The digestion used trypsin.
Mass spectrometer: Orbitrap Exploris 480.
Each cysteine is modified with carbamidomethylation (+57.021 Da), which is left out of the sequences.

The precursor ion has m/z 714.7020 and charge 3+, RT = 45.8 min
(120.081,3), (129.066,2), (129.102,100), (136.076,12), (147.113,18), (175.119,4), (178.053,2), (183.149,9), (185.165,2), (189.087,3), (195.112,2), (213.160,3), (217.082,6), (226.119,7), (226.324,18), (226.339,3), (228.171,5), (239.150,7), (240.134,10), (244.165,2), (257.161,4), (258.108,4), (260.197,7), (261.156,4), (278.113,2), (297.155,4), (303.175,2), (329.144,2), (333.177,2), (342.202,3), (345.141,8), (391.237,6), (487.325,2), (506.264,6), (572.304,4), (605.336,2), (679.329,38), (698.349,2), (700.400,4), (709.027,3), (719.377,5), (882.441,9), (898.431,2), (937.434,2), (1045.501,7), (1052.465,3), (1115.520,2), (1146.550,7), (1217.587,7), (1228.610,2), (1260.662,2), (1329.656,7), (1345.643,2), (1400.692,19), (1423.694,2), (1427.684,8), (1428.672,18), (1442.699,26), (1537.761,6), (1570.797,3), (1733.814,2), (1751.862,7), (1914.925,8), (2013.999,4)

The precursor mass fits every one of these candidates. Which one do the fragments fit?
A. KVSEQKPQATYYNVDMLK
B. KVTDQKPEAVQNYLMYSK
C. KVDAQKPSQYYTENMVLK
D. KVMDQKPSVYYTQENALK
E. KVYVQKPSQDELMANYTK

A, which is KVSEQKPQATYYNVDMLK. In terms of matched b and y ions, the counts are 21 for A, 9 for B, 5 for C, 6 for D and 6 for E.

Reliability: very high, 99%
Assignments:
- 129.10: y1-H2O+
- 136.08: immonium Y
- 147.11: y1+
- 228.17: b2+
- 260.20: y2+
- 297.16: int(PQA)
- 329.14: int(NVD)
- 345.14: int(SEQ)
- 391.24: y3+
- 506.26: y4+
- 572.30: b5+
- 605.34: y5+
- 700.40: b6+
- 709.03: parent-NH3+++
- 719.38: y6+
- 882.44: y7+
- 1045.50: y8+
- 1146.55: y9+
- 1217.59: y10+
- 1260.66: b11+
- 1345.64: y11+
- 1442.70: y12+
- 1537.76: b13+
- 1570.80: y13+
- 1751.86: b15+
- 1914.93: y16+
- 2014.00: y17+